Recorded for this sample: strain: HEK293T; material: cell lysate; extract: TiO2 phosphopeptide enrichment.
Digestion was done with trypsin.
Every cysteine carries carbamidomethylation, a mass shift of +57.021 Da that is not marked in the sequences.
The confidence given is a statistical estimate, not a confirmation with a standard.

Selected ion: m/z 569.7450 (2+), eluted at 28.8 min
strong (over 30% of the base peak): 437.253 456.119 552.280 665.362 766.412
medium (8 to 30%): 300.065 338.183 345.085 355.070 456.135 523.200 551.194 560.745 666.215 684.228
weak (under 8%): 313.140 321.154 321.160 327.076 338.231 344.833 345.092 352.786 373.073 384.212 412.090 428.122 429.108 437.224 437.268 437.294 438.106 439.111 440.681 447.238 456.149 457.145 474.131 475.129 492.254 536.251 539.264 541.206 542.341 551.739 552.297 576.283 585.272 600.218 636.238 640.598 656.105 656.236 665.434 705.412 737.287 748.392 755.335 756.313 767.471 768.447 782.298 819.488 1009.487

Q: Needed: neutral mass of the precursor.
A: That works out to 1137.475 Da: (m/z − 1.00728) × 2.

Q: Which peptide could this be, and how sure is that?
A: EY(+79.97)TLDVYR
Assignment confidence: 0.99

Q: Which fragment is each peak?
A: 321.15 -> y(2)-17; 338.18 -> y(2); 345.09 -> a(2); 355.07 -> b(2)-18; 437.25 -> y(3); 456.12 -> b(3)-18; 474.13 -> b(3); 552.28 -> y(4); 560.75 -> precursor-18^2; 665.36 -> y(5); 684.23 -> b(5)-18; 748.39 -> y(6)-18; 766.41 -> y(6)